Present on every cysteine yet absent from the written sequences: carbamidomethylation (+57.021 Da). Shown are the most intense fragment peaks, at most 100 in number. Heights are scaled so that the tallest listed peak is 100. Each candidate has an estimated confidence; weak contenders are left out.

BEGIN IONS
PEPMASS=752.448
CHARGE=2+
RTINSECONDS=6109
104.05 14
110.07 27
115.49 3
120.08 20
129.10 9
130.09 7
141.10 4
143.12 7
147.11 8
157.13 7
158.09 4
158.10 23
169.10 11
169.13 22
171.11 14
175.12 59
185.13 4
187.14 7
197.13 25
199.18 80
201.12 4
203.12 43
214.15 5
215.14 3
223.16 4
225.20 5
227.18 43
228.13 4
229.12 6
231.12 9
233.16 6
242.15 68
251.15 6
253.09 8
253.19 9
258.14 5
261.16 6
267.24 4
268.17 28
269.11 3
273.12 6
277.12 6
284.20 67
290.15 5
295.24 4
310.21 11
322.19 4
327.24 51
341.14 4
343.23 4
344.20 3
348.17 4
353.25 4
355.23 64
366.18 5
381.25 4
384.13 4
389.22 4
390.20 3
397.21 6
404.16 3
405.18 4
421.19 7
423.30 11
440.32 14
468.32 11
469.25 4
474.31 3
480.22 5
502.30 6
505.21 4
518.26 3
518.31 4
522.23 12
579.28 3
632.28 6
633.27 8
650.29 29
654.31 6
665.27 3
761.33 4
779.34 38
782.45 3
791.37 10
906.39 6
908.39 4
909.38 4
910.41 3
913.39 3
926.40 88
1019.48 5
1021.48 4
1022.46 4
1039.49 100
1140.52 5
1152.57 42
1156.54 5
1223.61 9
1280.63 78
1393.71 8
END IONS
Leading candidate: unknown
Neutral mass: 1502.881 Da

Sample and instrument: The sample was taken from Staphylococcus aureus. Recorded for this sample: strain: SA191REV (sequence type 239); material: cells; medium: LB. Digestion: trypsin. Instrument used: Q Exactive HF.